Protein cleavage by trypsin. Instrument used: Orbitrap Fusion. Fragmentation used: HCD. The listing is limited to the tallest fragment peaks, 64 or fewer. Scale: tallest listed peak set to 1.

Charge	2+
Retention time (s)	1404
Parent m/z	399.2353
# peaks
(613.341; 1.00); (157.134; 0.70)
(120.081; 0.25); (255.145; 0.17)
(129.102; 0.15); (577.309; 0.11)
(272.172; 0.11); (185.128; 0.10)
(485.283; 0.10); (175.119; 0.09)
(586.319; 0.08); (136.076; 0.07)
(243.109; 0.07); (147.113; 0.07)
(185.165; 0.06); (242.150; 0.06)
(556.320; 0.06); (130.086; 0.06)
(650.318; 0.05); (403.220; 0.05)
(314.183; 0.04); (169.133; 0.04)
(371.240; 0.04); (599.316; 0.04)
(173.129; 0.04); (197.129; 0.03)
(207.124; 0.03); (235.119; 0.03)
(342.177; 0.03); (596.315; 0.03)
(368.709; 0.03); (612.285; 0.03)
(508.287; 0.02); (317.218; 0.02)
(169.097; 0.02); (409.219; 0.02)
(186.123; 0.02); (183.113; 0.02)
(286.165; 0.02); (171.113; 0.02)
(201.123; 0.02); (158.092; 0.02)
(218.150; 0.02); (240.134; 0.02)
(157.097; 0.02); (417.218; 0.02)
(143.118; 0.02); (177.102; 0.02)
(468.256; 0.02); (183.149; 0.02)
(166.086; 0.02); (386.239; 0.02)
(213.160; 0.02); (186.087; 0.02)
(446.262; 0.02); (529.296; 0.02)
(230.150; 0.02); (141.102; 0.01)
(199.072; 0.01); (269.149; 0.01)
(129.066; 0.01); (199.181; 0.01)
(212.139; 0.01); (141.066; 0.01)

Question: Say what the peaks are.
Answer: 613.341 (y6+); 157.134 (a2+); 255.145 (y2-NH3+); 272.172 (y2+); 185.128 (b2+); 485.283 (y4+); 175.119 (y1+); 243.109 (int GAN); 242.150 (b3+); 556.320 (y5+); 169.133 (int VP-CO); 371.240 (y3+); 197.129 (int VP); 342.177 (int GANV); 596.315 (y6-NH3+); 508.287 (b6-H2O+); 409.219 (b5-H2O+); 171.113 (int IG); 158.092 (y1-NH3+); 143.118 (int IG-CO); 468.256 (y4-NH3+); 186.087 (int AN); 129.066 (int GA)

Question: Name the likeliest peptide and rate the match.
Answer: AIGANVPR (almost certain, 99%)

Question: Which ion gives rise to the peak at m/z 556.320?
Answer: m/z 556.320 is identified as y5+, representing the last 5 residues (ANVPR), charge 1+.

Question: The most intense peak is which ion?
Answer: m/z: 613.341 | Ion: y6+ | Description: the last 6 residues (GANVPR), charge 1+

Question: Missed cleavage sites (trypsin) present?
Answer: No missed cleavages.

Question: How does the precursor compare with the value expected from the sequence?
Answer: The error is +0.6 ppm, given a calculated m/z of 399.2350.